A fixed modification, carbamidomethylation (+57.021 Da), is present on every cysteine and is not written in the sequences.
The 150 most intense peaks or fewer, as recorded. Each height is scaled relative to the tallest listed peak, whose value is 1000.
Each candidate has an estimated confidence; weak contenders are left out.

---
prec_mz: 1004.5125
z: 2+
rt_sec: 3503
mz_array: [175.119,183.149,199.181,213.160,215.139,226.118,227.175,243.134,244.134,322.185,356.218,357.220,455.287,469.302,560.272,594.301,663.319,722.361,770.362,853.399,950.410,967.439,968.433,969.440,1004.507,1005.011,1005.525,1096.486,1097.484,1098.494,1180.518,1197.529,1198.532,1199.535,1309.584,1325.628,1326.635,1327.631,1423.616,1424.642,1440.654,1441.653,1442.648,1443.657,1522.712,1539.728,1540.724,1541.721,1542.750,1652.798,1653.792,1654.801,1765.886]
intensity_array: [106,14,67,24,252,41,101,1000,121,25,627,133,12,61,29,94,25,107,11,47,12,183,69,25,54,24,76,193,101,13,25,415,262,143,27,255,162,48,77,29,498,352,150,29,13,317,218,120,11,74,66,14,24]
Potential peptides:
1) LELLVDKTENMQGNTFR (0.99)
Formula: C86H142N24O29S | Explained intensity: 94% | Measured neutral mass: 2007.010 Da | Order taken from the database: L1-E2, G13-T15
Peak annotations: 175.12: y1 | 199.18: int. LL-CO | 213.16: int. LV | 215.14: a2 | 227.18: int. LL | 243.13: b2 | 322.19: y2 | 356.22: b3 | 357.22: b3 isotope | 455.29: int. ELLV | 469.30: b4 | 594.30: y5 | 663.32: y11++ | 722.36: y6 | 770.36: y13++ | 853.40: y7 | 950.41: y8-NH3 | 967.44: y8 | 1004.51: p++ | 1005.01: p++ isotope | 1096.49: y9 | 1097.48: y9 isotope | 1098.49: y9 2nd isotope | 1180.52: y10-NH3 | 1197.53: y10 | 1198.53: y10 isotope | 1199.54: y10 2nd isotope | 1325.63: y11 | 1326.64: y11 isotope | 1327.63: y11 2nd isotope | 1423.62: y12-NH3 | 1440.65: y12 | 1441.65: y12 isotope | 1442.65: y12 2nd isotope | 1443.66: y12 3rd isotope | 1522.71: y13-NH3 | 1539.73: y13 | 1540.72: y13 isotope | 1541.72: y13 2nd isotope | 1652.80: y14 | 1653.79: y14 isotope | 1654.80: y14 2nd isotope | 1765.89: y15

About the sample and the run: Sample source (organism): Arabidopsis thaliana. Enzyme used for proteolysis: trypsin. Acquired on Q Exactive.